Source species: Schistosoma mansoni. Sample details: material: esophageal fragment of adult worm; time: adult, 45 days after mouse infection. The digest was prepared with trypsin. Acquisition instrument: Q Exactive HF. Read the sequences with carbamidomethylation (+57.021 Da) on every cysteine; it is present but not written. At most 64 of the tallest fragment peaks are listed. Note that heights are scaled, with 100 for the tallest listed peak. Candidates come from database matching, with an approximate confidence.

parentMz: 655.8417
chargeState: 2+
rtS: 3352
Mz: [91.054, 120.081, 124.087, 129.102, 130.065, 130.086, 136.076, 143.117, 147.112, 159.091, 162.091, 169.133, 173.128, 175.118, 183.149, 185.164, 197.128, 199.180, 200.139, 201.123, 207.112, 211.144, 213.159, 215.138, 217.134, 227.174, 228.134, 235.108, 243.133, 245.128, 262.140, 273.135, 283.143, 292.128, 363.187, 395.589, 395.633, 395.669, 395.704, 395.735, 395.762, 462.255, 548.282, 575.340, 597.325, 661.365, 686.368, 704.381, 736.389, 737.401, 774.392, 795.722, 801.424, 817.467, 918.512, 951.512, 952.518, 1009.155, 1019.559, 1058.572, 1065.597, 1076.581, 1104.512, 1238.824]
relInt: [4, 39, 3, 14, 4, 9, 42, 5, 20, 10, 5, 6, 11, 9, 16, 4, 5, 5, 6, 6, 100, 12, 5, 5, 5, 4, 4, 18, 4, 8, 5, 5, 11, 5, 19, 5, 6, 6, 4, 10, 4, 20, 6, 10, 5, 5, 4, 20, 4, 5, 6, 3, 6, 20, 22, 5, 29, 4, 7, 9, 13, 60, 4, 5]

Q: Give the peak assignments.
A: 147.11 [y1], 262.14 [y2], 363.19 [y3], 462.26 [y4], 575.34 [y5], 704.38 [y6], 817.47 [y7], 918.51 [y8], 1019.56 [y9], 1076.58 [y10], 235.11 [b2], 292.13 [b3], 129.10 [y1-H2O], 130.09 [y1-NH3], 686.37 [y6-H2O], 1058.57 [y10-H2O], 207.11 [a2], 173.13 [int. VT-CO], 185.16 [int. IV-CO], 197.13 [int. TL-H2O], 201.12 [int. VT], 213.16 [int. IV], 215.14 [int. TL], 243.13 [int. LE], 120.08 [immonium F]

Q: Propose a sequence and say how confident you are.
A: SFGTTLEIVTDK, probability 99%

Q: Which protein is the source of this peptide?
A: Eukaryotic peptide chain release factor subunit 1 (G4LVG1), residues 389 to 400.

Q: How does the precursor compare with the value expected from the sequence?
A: The mass error is -5.9 ppm, as the calculated m/z is 655.8456.

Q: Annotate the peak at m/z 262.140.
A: Peak m/z 262.140 -> y2: the last 2 residues (DK), charge 1+.

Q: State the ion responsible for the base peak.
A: You are looking at a2 at m/z 207.112, which corresponds to the first 2 residues (SF), charge 1+, minus CO.